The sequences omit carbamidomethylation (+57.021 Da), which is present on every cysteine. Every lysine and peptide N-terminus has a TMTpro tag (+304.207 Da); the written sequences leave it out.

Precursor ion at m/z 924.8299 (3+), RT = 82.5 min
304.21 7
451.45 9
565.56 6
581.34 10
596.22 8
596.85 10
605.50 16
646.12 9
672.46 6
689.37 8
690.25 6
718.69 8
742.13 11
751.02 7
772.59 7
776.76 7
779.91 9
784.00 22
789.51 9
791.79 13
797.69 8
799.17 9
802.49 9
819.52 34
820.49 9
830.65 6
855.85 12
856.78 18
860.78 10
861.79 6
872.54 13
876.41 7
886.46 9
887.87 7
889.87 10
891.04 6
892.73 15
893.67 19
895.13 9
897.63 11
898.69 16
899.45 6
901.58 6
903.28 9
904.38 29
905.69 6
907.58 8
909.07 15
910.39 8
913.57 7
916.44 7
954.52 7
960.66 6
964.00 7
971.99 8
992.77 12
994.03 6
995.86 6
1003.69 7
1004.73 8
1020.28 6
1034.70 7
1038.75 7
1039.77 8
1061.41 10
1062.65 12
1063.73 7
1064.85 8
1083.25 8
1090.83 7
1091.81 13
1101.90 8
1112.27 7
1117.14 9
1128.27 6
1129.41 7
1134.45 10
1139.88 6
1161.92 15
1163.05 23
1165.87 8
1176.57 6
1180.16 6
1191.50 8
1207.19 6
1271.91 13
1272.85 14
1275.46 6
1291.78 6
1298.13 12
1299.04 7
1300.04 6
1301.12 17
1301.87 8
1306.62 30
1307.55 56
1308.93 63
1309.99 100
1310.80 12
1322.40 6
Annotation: 451.45: y(1) +K, 819.52: y(4) +PDR, 1003.69: y(6) +AL, 1090.83: y(7) +S, 1308.93: y(9) +FA, 742.13: y(11)²⁺ +SS, 791.79: y(12)²⁺ +V, 913.57: y(14)²⁺ +DE, 992.77: y(16)²⁺ +AS, 1134.45: y(19)²⁺ +PSV, 1163.05: y(20)²⁺ +G, 789.51: b(6), 860.78: b(7) +A, 1062.65: b(9) +SD, 646.12: b(11)²⁺ +EV, 672.46: b(5)-H2O, 797.69: b(14)-H2O²⁺, 689.37: b(12)²⁺ or y(17)-H2O³⁺, 1161.92: y(8) or b(21)²⁺, 820.49: y(4)+i, 861.79: b(7)+i, 1063.73: b(9)+i
Assignment: GSGPSVASDEVSSFASALPDRK (confidence 0.99)
PTMs: only the fixed ones | Molecular formula: C107[13C]14H196N28[15N]4O41 | Calculated mass: 2771.4587 Da | Precursor mass error: +3.3 ppm | Explained intensity: 25% | Backbone bonds with an ion: 13 of 21 | Organism: Homo sapiens | Neutral mass: 2771.468 Da | Order not shown by the fragments: G1-S2, P4-V6, F14-A15, A17-L18, P19-R21

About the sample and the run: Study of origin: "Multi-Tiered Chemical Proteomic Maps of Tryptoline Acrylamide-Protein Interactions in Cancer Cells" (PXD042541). Sample source (organism): Homo sapiens. Recorded for this sample: strain: Ramos; material: cells. The protease used was trypsin. MS2 fragmentation method: CID. Expect fragment mass errors of up to 0.5 m/z.